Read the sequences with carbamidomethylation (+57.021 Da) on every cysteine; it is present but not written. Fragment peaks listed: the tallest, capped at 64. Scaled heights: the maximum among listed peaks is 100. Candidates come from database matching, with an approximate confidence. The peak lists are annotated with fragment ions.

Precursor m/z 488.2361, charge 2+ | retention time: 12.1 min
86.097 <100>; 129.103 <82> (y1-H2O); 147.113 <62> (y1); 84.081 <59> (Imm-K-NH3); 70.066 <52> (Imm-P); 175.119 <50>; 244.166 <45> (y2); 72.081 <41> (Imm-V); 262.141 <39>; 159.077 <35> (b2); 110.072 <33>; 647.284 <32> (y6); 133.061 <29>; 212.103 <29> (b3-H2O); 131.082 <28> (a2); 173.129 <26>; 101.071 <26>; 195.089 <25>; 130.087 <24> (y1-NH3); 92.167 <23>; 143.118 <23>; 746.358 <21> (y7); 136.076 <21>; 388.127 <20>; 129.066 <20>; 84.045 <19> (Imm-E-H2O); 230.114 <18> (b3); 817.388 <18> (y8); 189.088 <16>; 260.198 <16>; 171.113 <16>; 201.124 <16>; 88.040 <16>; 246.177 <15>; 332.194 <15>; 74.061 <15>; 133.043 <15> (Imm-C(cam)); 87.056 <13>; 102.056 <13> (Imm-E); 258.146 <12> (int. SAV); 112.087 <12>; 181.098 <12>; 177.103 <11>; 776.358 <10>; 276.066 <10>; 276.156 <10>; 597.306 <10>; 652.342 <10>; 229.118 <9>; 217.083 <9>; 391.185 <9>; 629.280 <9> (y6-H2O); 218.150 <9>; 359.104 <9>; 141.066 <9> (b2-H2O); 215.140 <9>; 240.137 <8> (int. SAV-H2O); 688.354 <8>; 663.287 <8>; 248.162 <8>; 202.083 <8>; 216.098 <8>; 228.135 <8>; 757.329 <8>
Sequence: ASAVECGGPK
How sure: 99%
Modified residues: only the fixed ones
Chemical formula: C39H66N12O15S
Cleavages seen: 5 of 9
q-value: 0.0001
From protein: Rab-3A-interacting protein (Rab3ip, Q68EF0)
Measured neutral mass: 974.458 Da
Residues whose order the peaks leave open: A1-S2, E5-G8

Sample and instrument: The origin of the sample is Mus musculus. Sample conditions: material: brain tryptic digest; dose: 100 ng peptide injected. The proteins were cleaved with trypsin. Run on Q Exactive, fragmented with HCD.